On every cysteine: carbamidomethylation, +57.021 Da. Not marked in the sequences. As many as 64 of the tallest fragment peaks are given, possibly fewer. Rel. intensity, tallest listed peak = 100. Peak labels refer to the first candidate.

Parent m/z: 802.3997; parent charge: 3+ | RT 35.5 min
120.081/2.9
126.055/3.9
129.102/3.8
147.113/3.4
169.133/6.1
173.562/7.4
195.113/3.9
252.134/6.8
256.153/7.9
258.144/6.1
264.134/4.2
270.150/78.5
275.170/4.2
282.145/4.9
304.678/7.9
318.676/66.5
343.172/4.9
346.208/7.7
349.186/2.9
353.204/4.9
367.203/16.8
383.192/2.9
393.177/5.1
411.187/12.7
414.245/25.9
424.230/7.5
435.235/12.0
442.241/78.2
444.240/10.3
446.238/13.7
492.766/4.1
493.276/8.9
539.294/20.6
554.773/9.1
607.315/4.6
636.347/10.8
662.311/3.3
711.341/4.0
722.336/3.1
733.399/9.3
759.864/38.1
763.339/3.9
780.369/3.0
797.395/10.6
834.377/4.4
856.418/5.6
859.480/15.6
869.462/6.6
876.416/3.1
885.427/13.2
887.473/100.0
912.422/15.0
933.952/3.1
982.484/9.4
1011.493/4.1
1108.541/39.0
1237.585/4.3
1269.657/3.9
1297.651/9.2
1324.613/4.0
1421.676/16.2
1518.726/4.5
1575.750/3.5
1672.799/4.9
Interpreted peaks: 147.11 y1 +K | 275.17 y2 +Q | 346.21 y3 +A | 493.28 y4 +F | 607.32 y5 +N | 797.40 y6 +W[+3.9949] | 912.42 y7 +D | 1011.49 y8 +V | 1108.54 y9 +P | 554.77 y9++ | 1237.59 y10 +E | 1324.61 y11 +S | 1421.68 y12 +P | 711.34 y12++ | 1518.73 y13 +P | 759.86 y13++ | 1575.75 y14 +G | 1672.80 y15 +P | 885.43 y16++ +P | 933.95 y17++ +P | 982.48 y18++ +P | 343.17 b3 +ERG | 442.24 b4 +V | 539.29 b5 +P | 270.15 b5++ | 636.35 b6 +P | 318.68 b6++ | 733.40 b7 +P | 367.20 b7++ | 887.47 b9 +PG | 444.24 b9++ | 492.77 b10++ +P | 1297.65 b13 +PSE | 129.10 y1-H2O | 258.14 y2-NH3 | 780.37 y6-NH3 | 876.42 y16-H2O++ | 424.23 b4-H2O | 869.46 b9-H2O | 435.24 b9-H2O++ | 414.25 a4 | 859.48 a9 | 1269.66 a13 | 195.11 int(PP) | 252.13 int(PPG) | 264.13 int(PPS-H2O) | 282.15 int(PPS) | 349.19 int(PPPG) | 411.19 int(PPSE) | 446.24 int(PPPPG) | 763.34 int(PVDW[+3.9949]NF) | 120.08 imm(F)
Assignment: ERGVPPPPGPPSEPVDW[+3.9949]NFAQK
Conf.: 0.90
Could also be: nothing close
Formula: C109H161N29O33 | Calculated mass: 2404.1812 Da | Error: -1.6 ppm | Intensity explained: 92% | Protein: Kinesin-like protein KIF1C (KIF1C, O43896) | Residues: 608-629 | Neutral mass: 2404.177 Da | Order taken from the database: E1-G3

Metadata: Source organism: Homo sapiens. The sample: material: purified recombinant KIF1C-GFP; treatment: none (KIF1C alone); salt: 500 mM NaCl. The peptides come from proteins digested with trypsin. Mass spectrometer used: Orbitrap Fusion.